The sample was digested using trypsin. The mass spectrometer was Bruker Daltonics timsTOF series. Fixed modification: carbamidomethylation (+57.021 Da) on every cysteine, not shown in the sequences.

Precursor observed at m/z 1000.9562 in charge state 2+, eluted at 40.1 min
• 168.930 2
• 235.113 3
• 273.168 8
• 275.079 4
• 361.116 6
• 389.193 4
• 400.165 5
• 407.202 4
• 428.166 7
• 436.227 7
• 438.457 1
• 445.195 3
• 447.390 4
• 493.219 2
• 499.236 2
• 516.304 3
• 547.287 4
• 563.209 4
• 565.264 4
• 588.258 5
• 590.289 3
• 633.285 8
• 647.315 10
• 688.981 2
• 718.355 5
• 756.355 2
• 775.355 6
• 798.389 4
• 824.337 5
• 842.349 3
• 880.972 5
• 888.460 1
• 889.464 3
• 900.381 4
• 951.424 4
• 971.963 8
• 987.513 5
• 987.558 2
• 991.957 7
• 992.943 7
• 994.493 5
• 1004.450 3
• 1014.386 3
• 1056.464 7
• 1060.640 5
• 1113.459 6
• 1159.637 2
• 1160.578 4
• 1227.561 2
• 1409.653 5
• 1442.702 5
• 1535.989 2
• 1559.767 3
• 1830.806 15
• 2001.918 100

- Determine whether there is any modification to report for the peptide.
  No, none to report.

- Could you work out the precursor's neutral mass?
  1999.898 Da [(m/z − 1.00728) × 2].

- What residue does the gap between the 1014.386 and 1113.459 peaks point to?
  Spacing 99.073 -> valine (V), residue mass 99.068.

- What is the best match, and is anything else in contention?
  VACGGFSYGDVLGAGEGWAK - 99%

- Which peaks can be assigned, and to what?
  1830.806: y(18), 647.315: y(6), 991.957: parent-H2O 2+, 1113.459: b(11), 1409.653: y(14), 718.355: y(7), 987.513: y(10), 824.337: b(8)-H2O, 798.389: y(16)-H2O 2+, 275.079: internal CGG, 951.424: y(19) 2+, 842.349: b(8), 445.195: b(5), 590.289: y(5), 1014.386: b(10), 888.460: y(9)

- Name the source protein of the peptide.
  Phosphoribosylformylglycinamidine synthase (purL, Q8XA46, Escherichia coli), residues 1089 to 1108.

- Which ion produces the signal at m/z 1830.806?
  The m/z 1830.806 peak is y(18), meaning the last 18 residues (CGGFSYGDVLGAGEGWAK), charge 1+.